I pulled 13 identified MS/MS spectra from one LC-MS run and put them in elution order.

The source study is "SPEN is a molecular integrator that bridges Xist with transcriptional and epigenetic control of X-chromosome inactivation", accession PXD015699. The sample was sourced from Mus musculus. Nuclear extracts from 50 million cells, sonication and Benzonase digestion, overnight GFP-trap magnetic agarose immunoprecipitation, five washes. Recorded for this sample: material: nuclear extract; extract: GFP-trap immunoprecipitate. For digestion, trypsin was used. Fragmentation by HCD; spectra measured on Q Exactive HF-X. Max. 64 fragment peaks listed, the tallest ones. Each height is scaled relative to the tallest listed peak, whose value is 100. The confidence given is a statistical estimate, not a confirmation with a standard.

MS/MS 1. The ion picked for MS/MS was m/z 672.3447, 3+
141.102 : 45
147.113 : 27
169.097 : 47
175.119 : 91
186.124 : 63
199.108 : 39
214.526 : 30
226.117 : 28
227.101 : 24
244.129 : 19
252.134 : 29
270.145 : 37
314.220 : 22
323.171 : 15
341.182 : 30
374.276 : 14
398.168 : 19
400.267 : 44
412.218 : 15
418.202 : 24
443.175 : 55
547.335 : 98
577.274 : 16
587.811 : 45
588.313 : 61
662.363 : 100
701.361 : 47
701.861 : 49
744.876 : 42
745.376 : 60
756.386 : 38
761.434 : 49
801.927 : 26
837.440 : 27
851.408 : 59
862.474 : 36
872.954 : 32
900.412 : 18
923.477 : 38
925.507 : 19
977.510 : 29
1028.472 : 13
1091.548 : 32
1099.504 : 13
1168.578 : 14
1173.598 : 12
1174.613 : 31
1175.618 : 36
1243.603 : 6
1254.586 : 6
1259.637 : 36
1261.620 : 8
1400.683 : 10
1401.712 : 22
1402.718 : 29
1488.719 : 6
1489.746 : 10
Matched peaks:
175.119 y1 +R
400.267 y3 +PK
547.335 y4 +F
662.363 y5 +D
761.434 y6 +V
862.474 y7 +T
977.510 y8 +D
1091.548 y9 +N
1259.637 y11 +PA
851.408 y15 2+
186.124 b2 +GK
314.220 b3 +K
756.386 b7
577.274 b11 2+
1254.586 b12 +T
323.171 y5-NH3 2+
169.097 b2-NH3
199.108 internal PT
398.168 internal DPAN
443.175 internal PTED
Suggested sequence: GKKPTEDPANDTVDFPKR (very high)
Bond coverage: 11 of 17; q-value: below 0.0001
Probably mixed in: APTAALSPEPQDSKEDVKK (3+), giving y1 147.113, b3 270.145, b4 341.182, y3 374.276, b5 412.218

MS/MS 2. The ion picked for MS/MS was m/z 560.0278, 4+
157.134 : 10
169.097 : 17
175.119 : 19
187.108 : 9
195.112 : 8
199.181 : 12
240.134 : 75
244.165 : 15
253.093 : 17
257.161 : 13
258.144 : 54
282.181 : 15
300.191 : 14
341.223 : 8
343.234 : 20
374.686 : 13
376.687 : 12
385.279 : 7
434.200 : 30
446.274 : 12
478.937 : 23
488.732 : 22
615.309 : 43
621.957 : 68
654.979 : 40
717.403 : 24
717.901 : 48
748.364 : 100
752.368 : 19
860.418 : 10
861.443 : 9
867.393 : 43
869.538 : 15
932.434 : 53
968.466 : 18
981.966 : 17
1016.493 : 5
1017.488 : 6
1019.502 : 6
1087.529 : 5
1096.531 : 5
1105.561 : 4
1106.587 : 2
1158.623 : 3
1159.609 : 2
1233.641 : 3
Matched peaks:
1233.641 y11
615.309 b5
752.368 b6 +H
376.687 b6 2+
867.393 b7 +D
434.200 b7 2+
932.434 b16 2+
621.957 b16 3+
981.966 b17 2+ +V
654.979 b17 3+
257.161 y2-H2O
258.144 y2-NH3
Suggested sequence: REESIHDHAMERPAFGVQK (high)
Bond coverage: 6 of 18; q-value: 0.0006

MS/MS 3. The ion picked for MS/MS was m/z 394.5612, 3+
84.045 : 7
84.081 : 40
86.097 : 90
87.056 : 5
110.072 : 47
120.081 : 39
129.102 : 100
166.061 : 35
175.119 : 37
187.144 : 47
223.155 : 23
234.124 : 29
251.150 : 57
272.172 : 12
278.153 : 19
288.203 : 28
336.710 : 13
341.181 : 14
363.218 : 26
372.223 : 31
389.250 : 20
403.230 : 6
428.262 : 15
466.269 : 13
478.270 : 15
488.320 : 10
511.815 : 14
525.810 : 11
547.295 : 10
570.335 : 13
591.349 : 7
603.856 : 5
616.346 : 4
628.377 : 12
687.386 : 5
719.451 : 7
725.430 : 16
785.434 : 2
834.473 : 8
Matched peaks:
278.153 y2 +MK
478.270 y4 +SI
591.349 y5 +I
719.451 y6 +K
834.473 y7 +D
466.269 y8 2+ +P
251.150 b2 +LH
129.102 y1-H2O
687.386 b6-NH3
223.155 a2
341.181 internal PDK
84.081 imm. K-NH3
86.097 imm. L/I
110.072 imm. H
Suggested sequence: LHPDKISIMK (very high)
Bond coverage: 6 of 9; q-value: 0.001

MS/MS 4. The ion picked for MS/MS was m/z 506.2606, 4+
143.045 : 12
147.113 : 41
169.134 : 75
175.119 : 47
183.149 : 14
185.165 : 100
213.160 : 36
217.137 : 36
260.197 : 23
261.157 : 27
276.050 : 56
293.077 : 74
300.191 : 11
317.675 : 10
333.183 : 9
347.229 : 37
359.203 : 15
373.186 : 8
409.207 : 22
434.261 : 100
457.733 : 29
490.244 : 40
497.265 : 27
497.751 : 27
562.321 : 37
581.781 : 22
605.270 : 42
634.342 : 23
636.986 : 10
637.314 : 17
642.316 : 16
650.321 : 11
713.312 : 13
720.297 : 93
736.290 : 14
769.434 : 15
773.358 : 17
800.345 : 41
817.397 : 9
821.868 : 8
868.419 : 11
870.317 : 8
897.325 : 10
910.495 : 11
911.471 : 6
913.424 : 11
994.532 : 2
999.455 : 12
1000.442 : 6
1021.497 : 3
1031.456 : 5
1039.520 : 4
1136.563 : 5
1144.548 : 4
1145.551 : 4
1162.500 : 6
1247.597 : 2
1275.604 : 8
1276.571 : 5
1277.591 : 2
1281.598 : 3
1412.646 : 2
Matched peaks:
147.113 y1 +K
261.157 y2 +N
634.342 y5 +HHV
317.675 y5 2+
910.495 y7 +YL
1039.520 y8 +E
636.986 y15 3+
373.186 b3 +LMQ
1275.604 b10
217.137 a2
637.314 y15 3+ 13C
Suggested sequence: LMQEREVPEYLHHVNK (high)
Bond coverage: 8 of 15; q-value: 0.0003

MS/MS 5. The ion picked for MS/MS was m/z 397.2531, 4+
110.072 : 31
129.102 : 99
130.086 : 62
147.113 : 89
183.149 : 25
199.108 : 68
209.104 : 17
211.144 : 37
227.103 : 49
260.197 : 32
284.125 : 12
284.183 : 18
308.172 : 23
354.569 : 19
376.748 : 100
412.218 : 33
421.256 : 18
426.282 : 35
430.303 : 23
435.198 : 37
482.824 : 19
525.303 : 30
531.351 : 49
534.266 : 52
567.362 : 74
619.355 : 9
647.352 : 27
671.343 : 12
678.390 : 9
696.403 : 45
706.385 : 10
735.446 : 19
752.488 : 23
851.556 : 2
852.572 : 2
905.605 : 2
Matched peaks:
752.488 y6
376.748 y6 2+
851.556 y7 +V
426.282 y7 2+
482.824 y8 2+ +L
531.351 y9 2+ +P
354.569 y9 3+
412.218 b4
525.303 b5 +L
735.446 b7 +PL
284.125 internal GPE
Suggested sequence: KGPELPLVPVKRPR (high)
Bond coverage: 5 of 13; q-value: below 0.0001

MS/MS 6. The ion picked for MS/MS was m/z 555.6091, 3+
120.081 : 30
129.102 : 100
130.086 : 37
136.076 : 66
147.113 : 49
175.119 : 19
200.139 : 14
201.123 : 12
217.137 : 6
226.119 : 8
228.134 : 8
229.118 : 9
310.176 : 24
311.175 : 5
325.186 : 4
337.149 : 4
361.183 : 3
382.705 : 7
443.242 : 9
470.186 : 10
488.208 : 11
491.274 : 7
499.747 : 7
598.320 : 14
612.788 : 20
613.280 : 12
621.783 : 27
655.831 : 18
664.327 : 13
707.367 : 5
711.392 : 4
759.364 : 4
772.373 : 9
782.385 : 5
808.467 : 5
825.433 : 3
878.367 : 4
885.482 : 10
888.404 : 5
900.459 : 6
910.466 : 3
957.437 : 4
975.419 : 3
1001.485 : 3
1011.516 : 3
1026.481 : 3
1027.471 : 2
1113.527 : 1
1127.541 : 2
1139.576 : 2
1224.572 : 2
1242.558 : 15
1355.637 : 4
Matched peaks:
147.113 y1 +K
310.176 y2 +Y
825.433 y7
491.274 y8 2+ +R
598.320 y10 2+ +VD
655.831 y11 2+ +D
470.186 b4
1026.481 b9
1113.527 b10 +S
1242.558 b11 +E
621.783 b11 2+
1355.637 b12 +I
129.102 y1-H2O
130.086 y1-NH3
337.149 b3-H2O
136.076 imm. Y
Suggested sequence: [-17.0265]-QDKDVDRSVSEIYK (very high)
Bond coverage: 9 of 13; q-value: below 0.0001
Probably mixed in: SREDLSAQPVQTKFPAYER (4+), giving y1 175.119, b4 488.208, b7 759.364, y6 782.385, y9 1139.576

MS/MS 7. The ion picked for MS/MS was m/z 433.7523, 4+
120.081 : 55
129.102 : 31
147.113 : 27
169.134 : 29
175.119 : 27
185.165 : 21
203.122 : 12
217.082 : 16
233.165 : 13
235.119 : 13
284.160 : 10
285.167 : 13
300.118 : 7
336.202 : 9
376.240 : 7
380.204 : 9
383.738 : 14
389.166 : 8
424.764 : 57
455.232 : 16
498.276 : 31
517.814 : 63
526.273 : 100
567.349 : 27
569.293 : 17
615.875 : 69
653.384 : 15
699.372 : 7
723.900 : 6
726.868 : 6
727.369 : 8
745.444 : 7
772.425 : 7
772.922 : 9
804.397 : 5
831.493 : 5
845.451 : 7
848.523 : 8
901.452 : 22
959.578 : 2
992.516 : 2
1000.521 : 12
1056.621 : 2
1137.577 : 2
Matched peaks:
175.119 y1 +R
376.240 y6 2+
848.523 y7 +P
424.764 y7 2+
517.814 y9 2+ +SV
567.349 y10 2+ +V
615.875 y11 2+ +P
389.166 b4
831.493 y7-NH3
284.160 internal PVS
Suggested sequence: ATDTLPVSVPHVIARR (high)
Bond coverage: 7 of 15; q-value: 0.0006
Probably mixed in: AGRPSGPPGRLQFSDVHFLK (5+), giving y1 147.113, b3 285.167, b6 526.273, y7 845.451, y8 992.516

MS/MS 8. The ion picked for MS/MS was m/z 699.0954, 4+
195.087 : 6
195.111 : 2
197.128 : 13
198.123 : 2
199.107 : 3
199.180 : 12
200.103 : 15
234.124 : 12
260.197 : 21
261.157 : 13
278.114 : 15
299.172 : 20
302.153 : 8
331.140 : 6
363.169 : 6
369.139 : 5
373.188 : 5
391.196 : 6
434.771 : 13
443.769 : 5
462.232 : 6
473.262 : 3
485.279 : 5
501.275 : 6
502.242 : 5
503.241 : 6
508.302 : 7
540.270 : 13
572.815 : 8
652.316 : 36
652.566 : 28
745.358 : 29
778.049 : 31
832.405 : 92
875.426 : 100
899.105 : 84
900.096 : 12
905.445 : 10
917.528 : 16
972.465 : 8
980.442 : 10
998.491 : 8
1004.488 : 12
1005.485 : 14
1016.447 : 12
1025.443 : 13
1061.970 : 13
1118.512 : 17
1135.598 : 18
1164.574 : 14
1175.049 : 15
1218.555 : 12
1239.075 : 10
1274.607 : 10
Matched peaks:
260.197 y2 +IK
443.769 y7 2+
572.815 y9 2+ +EE
778.049 y19 3+
832.405 y20 3+ +Y
299.172 b3 +VAQ
462.232 b4 +Y
473.262 b8 2+
434.771 y7-H2O 2+
980.442 y16-H2O 2+
363.169 internal AQY
391.196 internal QYV
Suggested sequence: VAQYVVREEEMGEEEEVEREIIK (high)
Bond coverage: 6 of 22; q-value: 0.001

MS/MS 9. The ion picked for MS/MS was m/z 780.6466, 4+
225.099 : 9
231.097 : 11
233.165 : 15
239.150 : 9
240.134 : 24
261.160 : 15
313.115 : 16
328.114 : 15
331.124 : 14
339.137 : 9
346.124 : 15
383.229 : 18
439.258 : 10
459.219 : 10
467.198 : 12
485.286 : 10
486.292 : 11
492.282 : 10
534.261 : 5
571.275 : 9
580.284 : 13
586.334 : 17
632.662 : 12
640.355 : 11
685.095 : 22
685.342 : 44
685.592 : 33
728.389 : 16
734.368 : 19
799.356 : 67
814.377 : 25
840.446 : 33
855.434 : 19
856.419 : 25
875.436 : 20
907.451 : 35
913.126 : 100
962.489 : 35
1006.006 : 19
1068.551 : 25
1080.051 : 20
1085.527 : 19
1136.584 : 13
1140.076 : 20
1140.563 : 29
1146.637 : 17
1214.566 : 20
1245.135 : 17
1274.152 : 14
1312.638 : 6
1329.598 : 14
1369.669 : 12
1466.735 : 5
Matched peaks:
383.229 y4
962.489 y9
855.434 y23 3+
331.124 b3 +DSQ
459.219 b4 +K
799.356 b7 +PQD
734.368 b13 2+
856.419 b15 2+ +ED
571.275 b15 3+
1006.006 b18 2+ +VLS
913.126 b24 3+
1274.152 y23-NH3 2+
313.115 b3-H2O
328.114 internal DPD
467.198 internal QSHN
Suggested sequence: DSQKPQDPDKLSKEDVLSFIQSHNPLGP (high)
Bond coverage: 9 of 27; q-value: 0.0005

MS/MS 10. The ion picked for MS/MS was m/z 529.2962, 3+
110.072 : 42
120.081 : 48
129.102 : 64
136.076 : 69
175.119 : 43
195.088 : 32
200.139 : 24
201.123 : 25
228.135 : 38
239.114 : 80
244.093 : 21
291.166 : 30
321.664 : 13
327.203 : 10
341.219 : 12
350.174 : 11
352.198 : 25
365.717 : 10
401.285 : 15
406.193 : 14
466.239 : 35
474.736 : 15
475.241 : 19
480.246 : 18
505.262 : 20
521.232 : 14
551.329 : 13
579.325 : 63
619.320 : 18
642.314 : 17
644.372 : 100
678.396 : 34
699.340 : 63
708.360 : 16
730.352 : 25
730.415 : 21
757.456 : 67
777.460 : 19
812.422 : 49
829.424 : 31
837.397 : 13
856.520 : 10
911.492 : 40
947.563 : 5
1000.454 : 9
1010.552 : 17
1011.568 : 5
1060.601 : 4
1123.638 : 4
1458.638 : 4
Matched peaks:
175.119 y1 +R
401.285 y3 +IL
644.372 y5 +DQ
757.456 y6 +L
856.520 y7 +V
730.352 b6
829.424 b7 +V
341.219 internal QVL
Suggested sequence: KLNMDQVLDQILR (high)
Bond coverage: 5 of 12; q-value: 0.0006

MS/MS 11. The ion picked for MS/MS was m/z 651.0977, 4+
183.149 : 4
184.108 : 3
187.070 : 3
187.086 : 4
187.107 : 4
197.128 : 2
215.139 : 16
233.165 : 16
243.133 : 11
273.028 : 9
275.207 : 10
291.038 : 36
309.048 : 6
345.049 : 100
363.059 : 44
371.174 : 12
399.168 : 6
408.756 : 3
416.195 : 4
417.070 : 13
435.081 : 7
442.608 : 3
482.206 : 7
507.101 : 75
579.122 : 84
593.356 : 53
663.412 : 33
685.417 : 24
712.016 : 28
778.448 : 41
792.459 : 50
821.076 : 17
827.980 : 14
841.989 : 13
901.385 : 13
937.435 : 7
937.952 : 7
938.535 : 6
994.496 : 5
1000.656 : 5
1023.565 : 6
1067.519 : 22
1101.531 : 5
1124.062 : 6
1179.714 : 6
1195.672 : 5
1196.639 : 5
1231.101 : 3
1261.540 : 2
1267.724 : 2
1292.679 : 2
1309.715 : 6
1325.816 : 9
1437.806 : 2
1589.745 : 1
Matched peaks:
275.207 y2 +KK
1000.656 y8
1325.816 y11 +PID
663.412 y11 2+
442.608 y11 3+
792.459 y14 2+ +NGS
841.989 y15 2+ +V
416.195 b4
399.168 b4-NH3
901.385 b8-H2O
Suggested sequence: QMGVTEWSVNGSPIDTLREILKK (high)
Bond coverage: 6 of 22; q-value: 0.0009

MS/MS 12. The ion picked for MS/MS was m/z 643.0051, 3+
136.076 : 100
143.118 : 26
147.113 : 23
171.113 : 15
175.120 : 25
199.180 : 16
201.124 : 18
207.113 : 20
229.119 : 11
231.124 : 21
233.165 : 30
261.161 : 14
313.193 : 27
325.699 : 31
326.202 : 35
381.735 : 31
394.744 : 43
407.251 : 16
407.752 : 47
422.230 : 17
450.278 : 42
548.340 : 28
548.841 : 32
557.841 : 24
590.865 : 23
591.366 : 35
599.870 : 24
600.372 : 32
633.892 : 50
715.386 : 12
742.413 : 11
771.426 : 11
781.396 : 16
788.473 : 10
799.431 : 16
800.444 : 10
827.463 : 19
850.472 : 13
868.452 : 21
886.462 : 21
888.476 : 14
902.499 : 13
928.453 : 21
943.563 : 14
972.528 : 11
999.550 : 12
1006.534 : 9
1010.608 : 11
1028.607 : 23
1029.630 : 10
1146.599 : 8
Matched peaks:
147.113 y1 +K
781.396 y6
928.453 y7 +F
799.431 b7
886.462 b8 +S
999.550 b9 +L
1146.599 b10 +F
868.452 b8-H2O
Suggested sequence: RDSVLIDSLFIMDQFK (high)
Bond coverage: 5 of 15; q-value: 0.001

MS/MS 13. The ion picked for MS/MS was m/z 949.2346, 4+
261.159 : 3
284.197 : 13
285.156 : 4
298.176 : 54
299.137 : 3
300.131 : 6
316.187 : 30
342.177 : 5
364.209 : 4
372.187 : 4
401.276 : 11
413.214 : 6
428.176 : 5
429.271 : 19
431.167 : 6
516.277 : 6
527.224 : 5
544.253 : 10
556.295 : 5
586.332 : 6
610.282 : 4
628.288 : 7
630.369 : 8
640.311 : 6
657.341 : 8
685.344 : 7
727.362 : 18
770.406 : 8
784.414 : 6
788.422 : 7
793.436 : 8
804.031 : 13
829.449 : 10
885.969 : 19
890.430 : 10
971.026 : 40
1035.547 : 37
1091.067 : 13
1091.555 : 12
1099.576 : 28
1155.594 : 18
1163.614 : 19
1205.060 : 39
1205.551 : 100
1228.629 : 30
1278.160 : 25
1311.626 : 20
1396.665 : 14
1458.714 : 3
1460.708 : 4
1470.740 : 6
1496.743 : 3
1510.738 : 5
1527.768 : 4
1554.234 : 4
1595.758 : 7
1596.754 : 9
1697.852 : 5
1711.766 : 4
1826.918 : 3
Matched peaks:
516.277 y5
793.436 y14 2+
885.969 y16 2+ +NA
971.026 y18 2+ +GL
1035.547 y19 2+ +E
1099.576 y20 2+ +Q
1163.614 y21 2+ +Q
342.177 b3 +INN
413.214 b4 +A
544.253 b5 +M
657.341 b6 +I
1596.754 b14
298.176 y3-NH3
1091.067 y20-NH3 2+
527.224 b5-NH3
640.311 b6-NH3
285.156 internal GLN
300.131 internal NNA
431.167 internal NNAM
Suggested sequence: INNAMIFSSYVVEQQEGLNAESQTLREILNSAPK (high)
Bond coverage: 11 of 33; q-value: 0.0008